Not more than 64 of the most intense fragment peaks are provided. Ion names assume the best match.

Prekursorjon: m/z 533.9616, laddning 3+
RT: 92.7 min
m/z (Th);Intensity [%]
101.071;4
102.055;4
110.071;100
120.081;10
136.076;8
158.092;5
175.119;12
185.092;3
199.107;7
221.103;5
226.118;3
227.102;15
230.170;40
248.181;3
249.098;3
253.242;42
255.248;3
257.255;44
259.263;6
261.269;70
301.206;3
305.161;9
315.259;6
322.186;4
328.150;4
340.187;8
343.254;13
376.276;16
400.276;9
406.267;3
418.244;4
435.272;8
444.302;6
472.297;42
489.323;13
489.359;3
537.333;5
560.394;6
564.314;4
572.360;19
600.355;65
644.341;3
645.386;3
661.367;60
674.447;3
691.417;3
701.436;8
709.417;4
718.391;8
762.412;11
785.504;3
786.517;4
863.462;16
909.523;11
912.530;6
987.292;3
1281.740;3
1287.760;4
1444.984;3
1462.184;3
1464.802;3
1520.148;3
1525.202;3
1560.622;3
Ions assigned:
- y1, 175.119
- y2, 322.186
- y3, 435.272
- y4, 564.314
- y5, 661.367
- y6, 762.412
- y7, 863.462
- b1, 343.254
- b2, 472.297
- b3, 600.355
- y1-NH3, 158.092
- y2-NH3, 305.161
- y3-NH3, 418.244
- y5-NH3, 644.341
- a1, 315.259
- a2, 444.302
- a3, 572.360
- TP internal, 199.107
- PE internal, 227.102
- TPE internal, 328.150
- PEI internal, 340.187
- imm. Q, 101.071
- imm. E, 102.055
- imm. H, 110.071
- imm. F, 120.081
- cleaved tag, 230.170
Hits:
1) [TMT6plex]-LEQHTTPEIFR (prob. 0.99)
Error: +0.6 ppm
Bonds covered: 10 of 10
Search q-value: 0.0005
Taxon: Mytilus galloprovincialis
Residues the ladder does not order: none

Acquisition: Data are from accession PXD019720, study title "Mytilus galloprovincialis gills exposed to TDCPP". The origin of the sample is Mytilus galloprovincialis. Experimental condition: run type: fraction series; material: gills; mixed conditions: control, solvent control (acetone) and TDCPP 10 µg/L at 7 and 28 days; extract: high pH reversed-phase peptide fraction; fraction: fraction 6. The enzyme used for digestion was trypsin. Analysis was carried out on LTQ Orbitrap Elite.